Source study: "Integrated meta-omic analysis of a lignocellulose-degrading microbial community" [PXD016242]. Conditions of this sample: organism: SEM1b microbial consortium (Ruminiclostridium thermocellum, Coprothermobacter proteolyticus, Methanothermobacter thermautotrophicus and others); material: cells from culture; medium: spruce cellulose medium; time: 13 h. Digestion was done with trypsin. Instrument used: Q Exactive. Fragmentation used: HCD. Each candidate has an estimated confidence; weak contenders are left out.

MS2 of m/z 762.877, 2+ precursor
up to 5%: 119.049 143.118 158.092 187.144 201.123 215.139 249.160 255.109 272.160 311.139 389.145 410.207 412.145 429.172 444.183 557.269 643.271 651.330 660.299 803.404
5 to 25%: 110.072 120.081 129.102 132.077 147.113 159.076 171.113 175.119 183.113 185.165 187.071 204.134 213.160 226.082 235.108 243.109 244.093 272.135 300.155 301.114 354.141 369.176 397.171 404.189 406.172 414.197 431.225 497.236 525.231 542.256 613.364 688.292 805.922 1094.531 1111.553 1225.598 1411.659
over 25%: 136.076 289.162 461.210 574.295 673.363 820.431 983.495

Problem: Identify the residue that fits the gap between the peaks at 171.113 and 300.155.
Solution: The residue matching the gap of 129.042 is glutamate (E), residue mass 129.043.

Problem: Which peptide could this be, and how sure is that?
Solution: LGENQYFVLGDNR, probability 99%

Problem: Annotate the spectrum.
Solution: 120.081: immonium F, 136.076: immonium Y, 143.118: a2, 158.092: y1-NH3, 159.076: int(GE-CO), 171.113: b2, 175.119: y1, 185.165: int(VL-CO), 187.071: int(GE), 213.160: int(VL), 226.082: int(EN-H2O), 243.109: int(NQ), 244.093: int(EN), 272.135: y2-NH3, 272.160: a3, 289.162: y2, 300.155: b3, 301.114: int(GEN), 311.139: int(YF), 397.171: b4-NH3, 404.189: y3, 406.172: int(NQY), 410.207: int(YFV), 414.197: b4, 429.172: int(GENQ), 444.183: y4-NH3, 461.210: y4, 525.231: b5-NH3, 542.256: b5, 557.269: y5-NH3, 574.295: y5, 673.363: y6, 688.292: b6-NH3, 803.404: y7-NH3, 820.431: y7, 983.495: y8, 1094.531: y9-NH3, 1111.553: y9, 1225.598: y10, 1411.659: y12

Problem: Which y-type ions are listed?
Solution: y1, y2, y3, y4, y5, y6, y7, y8, y9, y10 and y12.

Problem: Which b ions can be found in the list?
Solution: b2, b3, b4 and b5.

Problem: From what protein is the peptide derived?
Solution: Signal peptidase I (lepB, B5Y8F6, Coprothermobacter proteolyticus), residues 129 to 141.